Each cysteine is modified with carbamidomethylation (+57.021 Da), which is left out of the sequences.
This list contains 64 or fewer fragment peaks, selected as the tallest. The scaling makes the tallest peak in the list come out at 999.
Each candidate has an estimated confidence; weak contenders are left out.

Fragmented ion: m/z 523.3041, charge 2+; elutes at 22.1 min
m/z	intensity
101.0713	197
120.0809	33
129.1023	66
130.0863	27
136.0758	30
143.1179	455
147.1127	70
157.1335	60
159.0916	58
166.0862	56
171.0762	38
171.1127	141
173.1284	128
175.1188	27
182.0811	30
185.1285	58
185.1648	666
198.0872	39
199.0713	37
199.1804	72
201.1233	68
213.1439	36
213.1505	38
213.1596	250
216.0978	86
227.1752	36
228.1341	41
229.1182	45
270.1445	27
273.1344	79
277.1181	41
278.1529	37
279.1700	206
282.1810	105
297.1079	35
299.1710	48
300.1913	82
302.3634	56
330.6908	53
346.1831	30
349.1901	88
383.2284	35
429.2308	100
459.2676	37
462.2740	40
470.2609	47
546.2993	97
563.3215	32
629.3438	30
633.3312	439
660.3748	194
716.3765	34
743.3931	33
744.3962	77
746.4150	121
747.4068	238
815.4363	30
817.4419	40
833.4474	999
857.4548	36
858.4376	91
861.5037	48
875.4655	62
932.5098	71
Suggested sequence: IVSISSINGR
How sure: 0.99
Modifications: none
Elemental formula: C44H80N14O15
Precursor mass error: +0.8 ppm
Bond coverage: 8 of 9
Neutral mass: 1044.594 Da
Order not shown by the fragments: N8-G9
Interpreted peaks: 173.1284 [SI-28 internal]; 175.1188 [y_1]; 185.1648 [a_2]; 201.1233 [SI internal]; 213.1596 [b_2]; 228.1341 [IN internal]; 282.1810 [b_3-18]; 300.1913 [b_3]; 346.1831 [y_3]; 459.2676 [y_4]; 546.2993 [y_5]; 633.3312 [y_6]; 746.4150 [y_7]; 815.4363 [y_8-18]; 833.4474 [y_8]; 932.5098 [y_9]

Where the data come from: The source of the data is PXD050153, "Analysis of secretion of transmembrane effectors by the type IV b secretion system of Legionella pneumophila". This sample is of Legionella pneumophila origin. Proteins were digested with trypsin. The fragmentation method was HCD, and the measurements were made on Q Exactive.